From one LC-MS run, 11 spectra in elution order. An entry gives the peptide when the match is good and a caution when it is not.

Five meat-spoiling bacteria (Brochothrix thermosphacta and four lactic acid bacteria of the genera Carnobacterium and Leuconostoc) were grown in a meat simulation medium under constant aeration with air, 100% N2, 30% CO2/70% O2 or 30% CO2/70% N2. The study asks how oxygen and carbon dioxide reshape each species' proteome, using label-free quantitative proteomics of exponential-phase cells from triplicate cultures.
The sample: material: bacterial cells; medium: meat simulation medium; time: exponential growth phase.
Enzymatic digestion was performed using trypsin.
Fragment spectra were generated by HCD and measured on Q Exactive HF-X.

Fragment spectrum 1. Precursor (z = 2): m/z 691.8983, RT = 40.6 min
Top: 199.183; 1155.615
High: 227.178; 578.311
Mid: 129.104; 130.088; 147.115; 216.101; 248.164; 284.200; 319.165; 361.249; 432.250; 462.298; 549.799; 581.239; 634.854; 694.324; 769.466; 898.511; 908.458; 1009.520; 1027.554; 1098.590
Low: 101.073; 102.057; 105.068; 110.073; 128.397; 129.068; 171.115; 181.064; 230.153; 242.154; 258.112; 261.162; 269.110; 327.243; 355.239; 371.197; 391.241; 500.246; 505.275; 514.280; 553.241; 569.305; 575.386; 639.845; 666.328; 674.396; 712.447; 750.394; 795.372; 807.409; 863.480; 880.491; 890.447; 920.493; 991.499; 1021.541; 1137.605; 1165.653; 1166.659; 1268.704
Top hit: LIGAEEGHITLTK at M+1
Certainty: secure, 99%
Mods: none; Organism: Leuconostoc gasicomitatum
Annotation: GA-CO internal 101.073; imm E 102.057; imm H 110.073; GA internal 129.068; y1-H2O+ 129.104; y1-NH3+ 130.088; y1+ 147.115; IG internal 171.115; a2+ 199.183; b2+ 227.178; y2-H2O+ 230.153; IGA internal 242.154; y2+ 248.164; GAE internal 258.112; b3+ 284.200; a4+ 327.243; b4+ 355.239; y3+ 361.249; IGAE internal 371.197; y4+ 462.298; y9-H2O++ 505.275; y9++ 514.280; y10++ 549.799; y11-H2O++ 569.305; y5+ 575.386; y11++ 578.311; y12++ 634.854; y6+ 712.447; y7+ 769.466; b8+ 807.409; y8+ 898.511; b9+ 920.493; b10+ 1021.541; y9+ 1027.554; y10+ 1098.590; y11-H2O+ 1137.605; y11+ 1155.615; y12+ 1268.704

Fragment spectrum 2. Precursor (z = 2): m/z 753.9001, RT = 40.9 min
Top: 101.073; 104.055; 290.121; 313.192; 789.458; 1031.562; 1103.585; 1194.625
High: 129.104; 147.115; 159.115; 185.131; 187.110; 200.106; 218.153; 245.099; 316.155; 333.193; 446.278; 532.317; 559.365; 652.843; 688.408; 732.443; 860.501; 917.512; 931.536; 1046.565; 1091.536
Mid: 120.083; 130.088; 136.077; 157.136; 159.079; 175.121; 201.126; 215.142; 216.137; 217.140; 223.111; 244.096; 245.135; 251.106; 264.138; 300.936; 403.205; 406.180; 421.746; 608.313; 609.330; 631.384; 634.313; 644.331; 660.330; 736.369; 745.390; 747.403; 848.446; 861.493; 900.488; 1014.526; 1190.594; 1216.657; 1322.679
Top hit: TGMLGDAQTVNTVAK at M+1
Certainty: secure, 99%
Mods: none
Annotation: imm Q 101.073; imm M 104.055; y1-H2O+ 129.104; y1-NH3+ 130.088; y1+ 147.115; b2+ 159.079; y2-NH3+ 201.126; y2+ 218.153; GDA internal 244.096; b3+ 290.121; b4+ 403.205; y8-H2O++ 421.746; y5+ 532.317; y6+ 631.384; y7+ 732.443; y8+ 860.501; y9+ 931.536; y10+ 1046.565; y11+ 1103.585; y12+ 1216.657

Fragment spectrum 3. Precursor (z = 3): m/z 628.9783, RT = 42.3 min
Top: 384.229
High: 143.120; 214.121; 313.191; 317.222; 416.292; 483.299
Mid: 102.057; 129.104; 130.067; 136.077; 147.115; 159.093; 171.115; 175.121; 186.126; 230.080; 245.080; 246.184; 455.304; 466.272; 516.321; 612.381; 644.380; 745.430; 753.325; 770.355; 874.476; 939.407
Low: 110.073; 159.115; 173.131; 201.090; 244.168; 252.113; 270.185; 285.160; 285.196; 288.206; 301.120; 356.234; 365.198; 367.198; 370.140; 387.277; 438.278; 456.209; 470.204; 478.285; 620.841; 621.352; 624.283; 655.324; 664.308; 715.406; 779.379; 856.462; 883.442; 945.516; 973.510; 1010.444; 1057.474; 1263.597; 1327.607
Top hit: SVNHADEWAETQEVIR at M+1
Certainty: secure, 99%
Mods: none; Organism: Leuconostoc gasicomitatum
Annotation: imm E 102.057; imm H 110.073; imm W 159.093; a2+ 159.115; y1+ 175.121; y2+ 288.206; y3+ 387.277; b8++ 470.204; y4+ 516.321; b6+ 624.283; y5+ 644.380; y6+ 745.430; b7+ 753.325; y7-H2O+ 856.462; y7+ 874.476; b8+ 939.407; y8+ 945.516; b9+ 1010.444

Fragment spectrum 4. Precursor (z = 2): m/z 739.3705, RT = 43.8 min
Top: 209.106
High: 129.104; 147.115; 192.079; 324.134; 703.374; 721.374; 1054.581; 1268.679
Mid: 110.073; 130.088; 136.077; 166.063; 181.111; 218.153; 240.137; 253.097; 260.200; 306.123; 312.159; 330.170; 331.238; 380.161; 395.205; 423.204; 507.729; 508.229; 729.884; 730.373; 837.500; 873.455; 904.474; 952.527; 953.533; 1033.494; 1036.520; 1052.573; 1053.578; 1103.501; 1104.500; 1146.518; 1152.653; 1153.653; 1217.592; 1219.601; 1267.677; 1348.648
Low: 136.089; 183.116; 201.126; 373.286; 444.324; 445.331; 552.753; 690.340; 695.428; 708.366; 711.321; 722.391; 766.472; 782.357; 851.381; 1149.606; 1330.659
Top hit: KEWETIEDDIAK at M+1
Certainty: probable, 90%
Mods: none
Annotation: y1-H2O+ 129.104; y1-NH3+ 130.088; y1+ 147.115; y2-NH3+ 201.126; y2+ 218.153; b2-H2O+ 240.137; y3+ 331.238; b8-NH3++ 507.729; b8-NH3++ isotope 508.229; y6+ 690.340; y8+ 904.474; b9+ 1146.518; y10+ 1219.601; y11+ 1348.648

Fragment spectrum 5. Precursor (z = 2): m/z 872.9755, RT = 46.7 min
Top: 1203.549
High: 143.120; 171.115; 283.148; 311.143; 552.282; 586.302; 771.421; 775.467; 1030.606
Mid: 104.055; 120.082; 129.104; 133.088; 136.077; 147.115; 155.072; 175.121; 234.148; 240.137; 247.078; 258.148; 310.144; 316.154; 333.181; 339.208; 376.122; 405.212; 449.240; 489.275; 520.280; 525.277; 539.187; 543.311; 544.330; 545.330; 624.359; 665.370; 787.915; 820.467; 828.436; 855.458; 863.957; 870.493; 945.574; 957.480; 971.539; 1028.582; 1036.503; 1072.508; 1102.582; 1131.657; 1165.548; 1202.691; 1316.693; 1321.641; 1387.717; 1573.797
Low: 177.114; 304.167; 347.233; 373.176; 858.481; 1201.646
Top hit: GISVADVMTVGKPGQER at M+1
Certainty: probable, 90%
Mods: none
Annotation: imm M 104.055; a2+ 143.120; b2+ 171.115; y1+ 175.121; b3-H2O+ 240.137; b3+ 258.148; y2+ 304.167; b4-H2O+ 339.208; SVAD internal 373.176; b6-H2O+ 525.277; y5+ 586.302; y7+ 771.421; prec-NH3++ 863.957; y8+ 870.493; y9+ 971.539; y10+ 1102.582; y11+ 1201.646; y13+ 1387.717

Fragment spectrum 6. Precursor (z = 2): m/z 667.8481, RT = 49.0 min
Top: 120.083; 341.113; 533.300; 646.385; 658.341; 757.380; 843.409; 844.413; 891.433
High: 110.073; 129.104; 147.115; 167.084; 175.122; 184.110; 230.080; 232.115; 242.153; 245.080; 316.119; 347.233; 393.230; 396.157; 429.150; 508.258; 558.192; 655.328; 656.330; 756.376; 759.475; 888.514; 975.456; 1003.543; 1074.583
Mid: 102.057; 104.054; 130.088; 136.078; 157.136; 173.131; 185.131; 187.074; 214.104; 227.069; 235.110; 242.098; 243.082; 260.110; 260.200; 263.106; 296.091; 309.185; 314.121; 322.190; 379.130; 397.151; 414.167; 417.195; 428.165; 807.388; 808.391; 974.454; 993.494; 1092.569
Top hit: QMADEIIGESLK at M+1
Certainty: secure, 99%
Mods: none; Organism: Leuconostoc gasicomitatum
Annotation: imm E 102.057; imm M 104.054; y1-H2O+ 129.104; y1-NH3+ 130.088; y1+ 147.115; a2+ 232.115; b2-H2O+ 242.098; b2-NH3+ 243.082; b2+ 260.110; y2+ 260.200; b3-NH3+ 314.121; ADE internal 316.119; y3+ 347.233; b4-H2O+ 428.165; b4-NH3+ 429.150; y5+ 533.300; b5-NH3+ 558.192; y6+ 646.385; prec-H2O++ 658.341; y7+ 759.475; y8+ 888.514; y9+ 1003.543; y10+ 1074.583

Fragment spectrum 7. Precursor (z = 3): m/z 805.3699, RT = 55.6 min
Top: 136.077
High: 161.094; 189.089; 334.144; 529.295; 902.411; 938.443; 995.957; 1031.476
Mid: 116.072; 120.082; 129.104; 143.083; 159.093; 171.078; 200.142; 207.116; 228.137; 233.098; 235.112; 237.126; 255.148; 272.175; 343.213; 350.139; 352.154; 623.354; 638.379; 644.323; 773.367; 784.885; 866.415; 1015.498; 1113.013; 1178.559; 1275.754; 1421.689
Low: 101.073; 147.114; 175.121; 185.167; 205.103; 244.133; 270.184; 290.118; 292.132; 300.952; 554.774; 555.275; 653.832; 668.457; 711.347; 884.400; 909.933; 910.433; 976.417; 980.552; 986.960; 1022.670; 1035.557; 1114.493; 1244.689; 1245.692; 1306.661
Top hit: STYADGSYFDKYLEEDWAPR at M+1
Certainty: secure, 99%
Mods: none; Organism: Leuconostoc gasicomitatum
Annotation: imm F 120.082; imm Y 136.077; imm W 159.093; a2+ 161.094; b2-H2O+ 171.078; y1+ 175.121; b2+ 189.089; YA-CO internal 207.116; YA internal 235.112; DK internal 244.133; y2-NH3+ 255.148; y2+ 272.175; b3-H2O+ 334.144; y3+ 343.213; YAD internal 350.139; b3+ 352.154; y4+ 529.295; y5+ 644.323; y10++ 653.832; y11++ 711.347; y6+ 773.367; y12++ 784.885; y13++ 866.415; y7-H2O+ 884.400; y7+ 902.411; y14++ 909.933; y14++ isotope 910.433; y15++ 938.443; y16-H2O++ 986.960; y16++ 995.957; y8+ 1015.498; y17++ 1031.476; y18++ 1113.013; y9+ 1178.559; y10+ 1306.661; y11+ 1421.689

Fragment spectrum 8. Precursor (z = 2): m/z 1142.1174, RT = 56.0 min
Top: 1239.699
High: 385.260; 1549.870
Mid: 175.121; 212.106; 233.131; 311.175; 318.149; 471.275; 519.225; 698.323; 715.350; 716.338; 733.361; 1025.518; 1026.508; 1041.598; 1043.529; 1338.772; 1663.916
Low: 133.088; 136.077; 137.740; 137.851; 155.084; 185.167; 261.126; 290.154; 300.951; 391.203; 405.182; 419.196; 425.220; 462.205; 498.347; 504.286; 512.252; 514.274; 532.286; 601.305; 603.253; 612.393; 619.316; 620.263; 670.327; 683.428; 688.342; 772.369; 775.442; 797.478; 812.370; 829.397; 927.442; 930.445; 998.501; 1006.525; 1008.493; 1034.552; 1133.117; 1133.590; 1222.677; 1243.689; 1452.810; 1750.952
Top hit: LTGPYSNPNVPTPFNANIPLR at M+1
Certainty: secure, 99%
Mods: none
Annotation: imm Y 136.077; GP internal 155.084; y1+ 175.121; NP internal 212.106; PY-CO internal 233.131; PY internal 261.126; PNV internal 311.175; GPY internal 318.149; y3+ 385.260; GPYS internal 405.182; TGPY internal 419.196; NPNV internal 425.220; PYSN internal 462.205; y4+ 498.347; a5+ 504.286; b5-H2O+ 514.274; b5+ 532.286; b6-H2O+ 601.305; y5+ 612.393; b6+ 619.316; y6+ 683.428; b7-H2O+ 715.350; b7-NH3+ 716.338; b7+ 733.361; y14++ 775.442; y7+ 797.478; b9-NH3+ 927.442; b10-H2O+ 1025.518; b10-NH3+ 1026.508; y19++ 1034.552; y9+ 1041.598; b10+ 1043.529; y11-NH3+ 1222.677; y11+ 1239.699; y12+ 1338.772; y13+ 1452.810; y14+ 1549.870; y15+ 1663.916; y16+ 1750.952

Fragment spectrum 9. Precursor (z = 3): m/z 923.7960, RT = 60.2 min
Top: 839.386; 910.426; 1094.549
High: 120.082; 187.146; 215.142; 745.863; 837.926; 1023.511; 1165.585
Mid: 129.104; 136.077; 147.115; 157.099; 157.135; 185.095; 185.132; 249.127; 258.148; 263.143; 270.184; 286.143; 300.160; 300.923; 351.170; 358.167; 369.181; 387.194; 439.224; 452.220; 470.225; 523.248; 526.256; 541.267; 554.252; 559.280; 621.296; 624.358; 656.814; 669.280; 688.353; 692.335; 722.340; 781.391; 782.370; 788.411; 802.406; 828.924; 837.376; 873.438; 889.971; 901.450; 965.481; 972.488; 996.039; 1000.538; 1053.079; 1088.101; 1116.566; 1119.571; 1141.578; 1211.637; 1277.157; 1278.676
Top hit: SPTTTAYDKPALEDLAAIAGLDDYEK at M+1
Certainty: secure, 99%
Mods: none; Organism: Leuconostoc gasicomitatum
Annotation: y1-H2O+ 129.104; imm Y 136.077; y1+ 147.115; a2+ 157.099; AL-CO internal 157.135; b2+ 185.095; AL internal 185.132; a3+ 258.148; b3+ 286.143; PTT internal 300.160; LED internal 358.167; b4-H2O+ 369.181; b4+ 387.194; y3+ 439.224; b5-H2O+ 470.225; b10-NH3++ 523.248; PALED internal 526.256; b6-H2O+ 541.267; y4+ 554.252; b6+ 559.280; y5+ 669.280; b13++ 688.353; b7+ 722.340; b14++ 745.863; y6+ 782.370; b15++ 802.406; b16-H2O++ 828.924; b8+ 837.376; b16++ 837.926; y7+ 839.386; b17++ 873.438; y8+ 910.426; y9+ 1023.511; y10+ 1094.549; y11+ 1165.585; y12+ 1278.676

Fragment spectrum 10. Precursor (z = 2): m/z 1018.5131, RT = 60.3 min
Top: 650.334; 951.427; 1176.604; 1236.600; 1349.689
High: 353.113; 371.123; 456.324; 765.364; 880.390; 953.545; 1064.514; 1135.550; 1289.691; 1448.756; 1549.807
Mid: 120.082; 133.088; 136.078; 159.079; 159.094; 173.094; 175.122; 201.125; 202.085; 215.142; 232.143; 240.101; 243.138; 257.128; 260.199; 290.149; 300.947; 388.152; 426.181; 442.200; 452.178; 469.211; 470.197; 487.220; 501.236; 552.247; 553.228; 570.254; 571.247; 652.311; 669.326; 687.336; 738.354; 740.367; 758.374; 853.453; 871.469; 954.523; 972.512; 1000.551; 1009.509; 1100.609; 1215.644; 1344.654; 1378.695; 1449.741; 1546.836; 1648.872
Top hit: SNN(deam)AVTVLTAIADDPTGYGR
Certainty: favoured, 70%
Other possibilities: SN(deam)NAVTVLTAIADDPTGYGR - outside chance, 25%
Annotation under the best match: imm Y 136.078; TG internal 159.079; TA internal 173.094; y1+ 175.122; VT internal 201.125; b2+ 202.085; LT internal 215.142; y2+ 232.143; b4-NH3+ 371.123; b4+ 388.152; b5-H2O+ 469.211; b5-NH3+ 470.197; b5+ 487.220; b6-H2O+ 570.254; b6-NH3+ 571.247; y6+ 650.334; b7-H2O+ 669.326; b7+ 687.336; y7+ 765.364; y8+ 880.390; y9+ 951.427; b10+ 972.512; prec-H2O++ 1009.509; y10+ 1064.514; y11+ 1135.550; y12+ 1236.600; y13+ 1349.689; y14+ 1448.756; y15+ 1549.807; y16+ 1648.872

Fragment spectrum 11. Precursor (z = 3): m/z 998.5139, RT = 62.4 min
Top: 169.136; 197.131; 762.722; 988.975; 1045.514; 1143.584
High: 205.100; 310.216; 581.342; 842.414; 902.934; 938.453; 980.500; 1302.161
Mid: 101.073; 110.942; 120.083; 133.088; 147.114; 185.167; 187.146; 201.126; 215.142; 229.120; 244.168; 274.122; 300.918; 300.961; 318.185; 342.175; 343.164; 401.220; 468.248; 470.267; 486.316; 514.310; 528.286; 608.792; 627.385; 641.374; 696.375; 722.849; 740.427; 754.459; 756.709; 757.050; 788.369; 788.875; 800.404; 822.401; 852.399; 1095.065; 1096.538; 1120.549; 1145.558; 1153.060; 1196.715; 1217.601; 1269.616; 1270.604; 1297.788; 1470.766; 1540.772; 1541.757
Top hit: M(ox)NKFGLPVITATQMLDSMEENPRPTR at M+1
Certainty: probable, 85%
Mods: oxidation on M1; Organism: Leuconostoc gelidum
Annotation: imm Q 101.073; imm F 120.083; LPV internal 310.216; FGL internal 318.185; y10++ 608.792; y12++ 722.849; y6+ 740.427; y13++ 788.369; y13++ isotope 788.875; y14++ 852.399; y15++ 902.934; y16++ 938.453; y8-H2O+ 980.500; y17++ 988.975; y18++ 1045.514; y19++ 1095.065; y20++ 1143.584; y23++ 1302.161